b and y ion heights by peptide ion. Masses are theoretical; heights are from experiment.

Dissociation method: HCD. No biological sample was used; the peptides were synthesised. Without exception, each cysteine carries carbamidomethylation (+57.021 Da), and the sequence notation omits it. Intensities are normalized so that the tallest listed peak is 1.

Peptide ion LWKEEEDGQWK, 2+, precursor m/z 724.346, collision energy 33
1. pic 147.113 / 0.26 y1
2. pic 300.171 / 0.35 b2
3. pic 333.192 / 0.34 y2
4. pic 518.272 / 0.33 y4
5. pic 557.308 / 0.14 b4
6. pic 574.765 / 0.63 y9++
7. pic 633.299 / 0.16 y5
8. pic 667.804 / 0.23 y10++
9. pic 762.342 / 0.20 y6
10. pic 815.393 / 0.04 b6
11. pic 891.384 / 0.43 y7
12. pic 1020.427 / 1.00 y8
13. pic 1115.500 / 0.05 b9
14. pic 1148.522 / 1.00 y9
15. pic 1334.601 / 0.07 y10

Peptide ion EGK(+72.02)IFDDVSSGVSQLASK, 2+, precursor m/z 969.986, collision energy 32
1. pic 147.113 / 0.14 y1
2. pic 187.071 / 0.04 b2
3. pic 234.145 / 0.13 y2
4. pic 305.182 / 0.13 y3
5. pic 387.187 / 1.00 b3
6. pic 418.266 / 0.07 y4
7. pic 482.259 / 0.10 y10++
8. pic 500.271 / 0.23 b4
9. pic 546.325 / 0.07 y5
10. pic 633.357 / 0.21 y6
11. pic 697.328 / 0.01 b13++
12. pic 720.354 / 0.02 y14++
13. pic 732.425 / 0.01 y7
14. pic 761.357 / 0.04 b14++
15. pic 762.367 / 0.03 b6
16. pic 789.446 / 0.07 y8
17. pic 876.479 / 0.14 y9
18. pic 877.394 / 0.02 b7
19. pic 905.465 / 0.06 y17++
20. pic 963.511 / 0.21 y10
21. pic 976.462 / 0.03 b8
22. pic 1062.579 / 0.08 y11
23. pic 1177.606 / 0.06 y12
24. pic 1292.633 / 0.13 y13
25. pic 1439.701 / 0.33 y14
26. pic 1552.785 / 0.08 y15

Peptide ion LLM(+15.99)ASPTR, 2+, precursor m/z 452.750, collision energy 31
1. pic 175.119 / 0.20 y1
2. pic 227.175 / 0.37 b2
3. pic 230.629 / 0.01 y4++
4. pic 266.148 / 0.01 y5++
5. pic 339.666 / 0.19 y6++
6. pic 373.219 / 0.24 y3
7. pic 374.211 / 0.11 b3
8. pic 396.208 / 0.27 y7++
9. pic 445.248 / 0.02 b4
10. pic 460.251 / 0.32 y4
11. pic 531.289 / 0.86 y5
12. pic 629.333 / 0.01 b6
13. pic 678.324 / 1.00 y6
14. pic 791.408 / 0.08 y7

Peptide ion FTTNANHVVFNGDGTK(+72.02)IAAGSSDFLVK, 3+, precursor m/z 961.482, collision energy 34
1. pic 147.113 / 0.89 y1
2. pic 246.181 / 0.58 y2
3. pic 249.123 / 0.11 b2
4. pic 359.265 / 0.24 y3
5. pic 506.334 / 0.27 y4
6. pic 621.361 / 0.09 y5
7. pic 786.353 / 0.32 b7
8. pic 852.446 / 0.69 y8
9. pic 885.421 / 0.39 b8
10. pic 923.483 / 0.68 y9
11. pic 984.490 / 0.60 b9
12. pic 994.520 / 1.00 y10
13. pic 1107.604 / 0.35 y11
14. pic 1131.543 / 0.27 b22++
15. pic 1131.558 / 0.27 b10
16. pic 1302.623 / 0.15 b12
17. pic 1575.719 / 0.35 b15

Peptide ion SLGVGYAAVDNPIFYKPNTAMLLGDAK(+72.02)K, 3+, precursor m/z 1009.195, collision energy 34
1. pic 147.113 / 0.19 y1
2. pic 201.123 / 0.48 b2
3. pic 258.145 / 1.00 b3
4. pic 347.229 / 0.29 y2
5. pic 357.213 / 0.11 b4
6. pic 418.266 / 0.24 y3
7. pic 590.314 / 0.30 y5
8. pic 703.398 / 0.15 y6
9. pic 816.483 / 0.18 y7
10. pic 1018.560 / 0.10 y9
11. pic 1047.059 / 0.09 y18++
12. pic 1104.572 / 0.11 y19++
13. pic 1105.551 / 0.28 b21++
14. pic 1189.625 / 0.17 y21++
15. pic 1225.143 / 0.12 y22++
16. pic 1306.675 / 0.09 y23++
17. pic 1330.703 / 0.94 y12
18. pic 1335.186 / 0.20 y24++
19. pic 1458.798 / 0.26 y13
20. pic 1621.862 / 0.17 y14
21. pic 1768.930 / 0.15 y15